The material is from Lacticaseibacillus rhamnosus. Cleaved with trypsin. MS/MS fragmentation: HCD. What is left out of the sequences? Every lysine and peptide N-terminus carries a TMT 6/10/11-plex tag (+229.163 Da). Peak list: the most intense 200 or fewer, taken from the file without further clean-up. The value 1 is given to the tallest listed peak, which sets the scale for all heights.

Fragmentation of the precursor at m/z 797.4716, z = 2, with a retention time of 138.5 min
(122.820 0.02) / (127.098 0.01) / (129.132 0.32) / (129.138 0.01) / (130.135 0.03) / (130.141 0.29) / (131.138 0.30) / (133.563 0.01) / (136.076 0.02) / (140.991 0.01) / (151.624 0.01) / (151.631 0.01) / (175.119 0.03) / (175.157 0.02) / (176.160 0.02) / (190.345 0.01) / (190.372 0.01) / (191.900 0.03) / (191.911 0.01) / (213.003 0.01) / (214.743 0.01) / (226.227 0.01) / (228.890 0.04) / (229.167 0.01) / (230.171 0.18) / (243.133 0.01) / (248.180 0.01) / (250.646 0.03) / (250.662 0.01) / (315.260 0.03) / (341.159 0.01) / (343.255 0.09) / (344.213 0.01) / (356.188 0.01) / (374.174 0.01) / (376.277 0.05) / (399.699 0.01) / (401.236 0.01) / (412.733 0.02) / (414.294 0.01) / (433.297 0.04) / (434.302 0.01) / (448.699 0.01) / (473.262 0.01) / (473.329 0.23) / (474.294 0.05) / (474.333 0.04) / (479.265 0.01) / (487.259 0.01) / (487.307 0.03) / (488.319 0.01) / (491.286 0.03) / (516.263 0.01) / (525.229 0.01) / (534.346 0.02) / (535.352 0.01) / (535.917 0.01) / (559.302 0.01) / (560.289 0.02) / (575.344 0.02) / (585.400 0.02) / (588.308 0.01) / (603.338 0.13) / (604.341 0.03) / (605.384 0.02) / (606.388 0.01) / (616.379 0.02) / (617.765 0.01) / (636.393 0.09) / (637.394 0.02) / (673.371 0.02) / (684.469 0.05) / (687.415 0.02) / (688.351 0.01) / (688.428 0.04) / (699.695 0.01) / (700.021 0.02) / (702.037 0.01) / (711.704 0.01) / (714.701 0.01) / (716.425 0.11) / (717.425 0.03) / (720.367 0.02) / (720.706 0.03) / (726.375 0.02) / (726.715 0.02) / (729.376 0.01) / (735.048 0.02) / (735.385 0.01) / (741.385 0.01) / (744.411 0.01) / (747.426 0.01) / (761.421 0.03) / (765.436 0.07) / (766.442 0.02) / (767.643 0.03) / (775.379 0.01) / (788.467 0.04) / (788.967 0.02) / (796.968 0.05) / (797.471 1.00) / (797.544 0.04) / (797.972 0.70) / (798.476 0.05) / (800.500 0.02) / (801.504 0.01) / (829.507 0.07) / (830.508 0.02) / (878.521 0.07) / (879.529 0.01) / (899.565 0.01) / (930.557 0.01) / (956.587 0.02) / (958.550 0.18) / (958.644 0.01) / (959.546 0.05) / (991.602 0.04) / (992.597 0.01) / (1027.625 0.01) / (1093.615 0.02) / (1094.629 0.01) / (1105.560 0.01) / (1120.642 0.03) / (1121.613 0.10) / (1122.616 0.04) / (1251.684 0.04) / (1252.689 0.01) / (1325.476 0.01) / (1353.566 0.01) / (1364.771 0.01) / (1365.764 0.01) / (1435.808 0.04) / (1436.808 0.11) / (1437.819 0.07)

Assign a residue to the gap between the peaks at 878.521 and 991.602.
The peaks are 113.081 apart, matching leucine or isoleucine (L/I) with residue mass 113.084.

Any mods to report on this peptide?
Negative.

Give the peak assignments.
376.277,y1
473.329,y2
636.393,y3
765.436,y4
878.521,y5
991.602,y6
1120.642,y7
1251.684,y8
343.255,b1
474.294,b2
603.338,b3
716.425,b4
829.507,b5
958.550,b6
1121.613,b7
747.426,y4-H2O
315.260,a1
575.344,a3
688.428,a4
930.557,a6
1093.615,a7
788.467,precursor-H2O^2
797.471,precursor^2
243.133,internal-EI
374.174,internal-MEI
487.259,internal-MEII
136.076,imm(Y)
230.171,whole tag
129.132,reporter ion
129.138,reporter ion
130.135,reporter ion
130.141,reporter ion
131.138,reporter ion
474.333,y2 13C
604.341,b3 13C
637.394,y3 13C
717.425,b4 13C
766.442,y4 13C
788.967,precursor-H2O^2 13C
797.972,precursor^2 13C
798.476,precursor^2 13C2
830.508,b5 13C
879.529,y5 13C
959.546,b6 13C
992.597,y6 13C
1122.616,b7 13C
1252.689,y8 13C

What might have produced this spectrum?
LMEIIEYPK 99%

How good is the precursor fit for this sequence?
Since the calculated m/z is 797.4700, the error works out to +2.1 ppm.

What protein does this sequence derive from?
CTP synthase (pyrG, A0A0E3CKW0), residues 490 to 498.

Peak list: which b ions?
b1, b2, b3, b4, b5, b6 and b7.

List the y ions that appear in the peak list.
y1, y2, y3, y4, y5, y6, y7 and y8.